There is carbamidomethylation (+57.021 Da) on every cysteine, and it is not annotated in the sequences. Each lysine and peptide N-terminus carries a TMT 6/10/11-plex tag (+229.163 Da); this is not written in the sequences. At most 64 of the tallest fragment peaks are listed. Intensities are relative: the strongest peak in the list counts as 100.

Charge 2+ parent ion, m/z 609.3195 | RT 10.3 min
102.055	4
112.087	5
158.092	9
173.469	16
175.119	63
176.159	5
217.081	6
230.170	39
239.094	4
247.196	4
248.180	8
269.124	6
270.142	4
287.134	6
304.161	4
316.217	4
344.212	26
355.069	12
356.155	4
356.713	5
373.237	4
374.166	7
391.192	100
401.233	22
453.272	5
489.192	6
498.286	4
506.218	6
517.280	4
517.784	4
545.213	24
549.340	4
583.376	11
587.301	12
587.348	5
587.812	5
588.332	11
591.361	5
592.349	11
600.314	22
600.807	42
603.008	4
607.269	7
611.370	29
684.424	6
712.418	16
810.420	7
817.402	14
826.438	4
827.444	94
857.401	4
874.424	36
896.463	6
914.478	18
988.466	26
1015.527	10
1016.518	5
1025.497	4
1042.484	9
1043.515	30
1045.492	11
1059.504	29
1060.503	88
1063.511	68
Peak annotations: [(175.119, "y1 +R"), (304.161, "y2 +E"), (391.192, "y3 +S"), (506.218, "y4 +D"), (607.269, "y5 +T"), (817.402, "y7 +PL"), (874.424, "y8 +G"), (344.212, "b1 +N"), (401.233, "b2 +G"), (498.286, "b3 +P"), (611.370, "b4 +L"), (712.418, "b5 +T"), (827.444, "b6 +D"), (914.478, "b7 +S"), (1043.515, "b8 +E"), (158.092, "y1-NH3"), (287.134, "y2-NH3"), (374.166, "y3-NH3"), (489.192, "y4-NH3"), (857.401, "y8-NH3"), (810.420, "b6-NH3"), (896.463, "b7-H2O"), (316.217, "a1"), (373.237, "a2"), (583.376, "a4"), (684.424, "a5"), (1015.527, "a8"), (600.314, "prec-H2O++"), (600.807, "prec-NH3++"), (217.081, "internal TD"), (102.055, "immonium E"), (112.087, "immonium R-NH3"), (230.170, "tag ion")]
Peptide: NGPLTDSER
Match probability: 99%
PTMs: only the fixed ones | Bonds covered: 8 of 8 | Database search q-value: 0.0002 | Precursor neutral mass: 1216.624 Da | Order not fixed by the main ion series: none

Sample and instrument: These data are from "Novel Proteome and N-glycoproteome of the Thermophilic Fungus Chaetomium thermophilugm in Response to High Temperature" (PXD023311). The sample material stems from Thermochaetoides thermophila. Enzyme used for proteolysis: trypsin. Mass spectrometer Q Exactive Plus, fragmentation HCD.